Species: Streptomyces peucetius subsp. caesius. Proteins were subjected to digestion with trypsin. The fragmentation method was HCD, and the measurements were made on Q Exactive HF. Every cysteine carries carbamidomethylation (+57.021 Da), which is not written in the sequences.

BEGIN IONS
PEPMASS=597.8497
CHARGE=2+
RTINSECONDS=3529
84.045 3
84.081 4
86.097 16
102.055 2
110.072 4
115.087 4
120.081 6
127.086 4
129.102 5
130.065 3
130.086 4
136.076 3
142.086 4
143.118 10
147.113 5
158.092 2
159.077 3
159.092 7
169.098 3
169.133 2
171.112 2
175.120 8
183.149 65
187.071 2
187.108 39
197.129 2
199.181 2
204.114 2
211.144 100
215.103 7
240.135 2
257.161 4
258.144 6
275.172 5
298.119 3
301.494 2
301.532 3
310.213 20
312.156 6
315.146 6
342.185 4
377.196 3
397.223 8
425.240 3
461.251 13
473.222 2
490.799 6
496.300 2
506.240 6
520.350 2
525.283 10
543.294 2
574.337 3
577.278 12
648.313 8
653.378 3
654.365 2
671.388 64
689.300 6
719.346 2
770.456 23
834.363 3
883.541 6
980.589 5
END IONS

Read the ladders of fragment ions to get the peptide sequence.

The precursor sits at m/z 597.8497 with charge 2+, so the neutral mass is 1193.685 Da.

The y-ion series, read from the C-terminus, with a start of 19.018 (water plus a proton):
y1 147.113: +128.095 = K
y2 275.172: +128.059 = Q
y3 461.251: +186.079 = W
y4 574.337: +113.086 = L/I
y5 671.388: +97.051 = P
y6 770.456: +99.068 = V
y7 883.541: +113.085 = L/I
y8 980.589: +97.048 = P
Remainder from the last y ion to MH+: 214.10 = a gap consistent with D + V

The b ions, taken from the N-terminus, build up from a proton (1.007):
b2 215.103: +214.096 = a gap consistent with D + V
b3 312.156: +97.053 = P
b4 425.240: +113.084 = L/I

Putting the steps together: [214.096 Da]PLVPLWQK. This is not a full sequence. L = Leu or Ile.

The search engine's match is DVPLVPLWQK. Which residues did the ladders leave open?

DV accounts for the 214.096 gap (calc. 214.095).
The whole peptide comes to 1193.681 Da, against 1193.685 measured.

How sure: secure, 99%
Fragment matches:
| m/z | ion |
|---|---|
| 84.045 | Imm-Q-NH3 |
| 84.081 | Imm-K-NH3 |
| 86.097 | Imm-L/I |
| 129.102 | y1-H2O |
| 130.086 | y1-NH3 |
| 147.113 | y1 |
| 159.092 | Imm-W |
| 187.108 | a2 |
| 215.103 | b2 |
| 257.161 | y2-H2O |
| 258.144 | y2-NH3 |
| 275.172 | y2 |
| 310.213 | VPL internal |
| 312.156 | b3 |
| 397.223 | PLW internal |
| 425.240 | b4 |
| 461.251 | y3 |
| 490.799 | y8++ |
| 520.350 | PLVPL internal |
| 525.283 | PLWQ internal |
| 574.337 | y4 |
| 654.365 | y5-NH3 |
| 671.388 | y5 |
| 770.456 | y6 |
| 883.541 | y7 |
| 980.589 | y8 |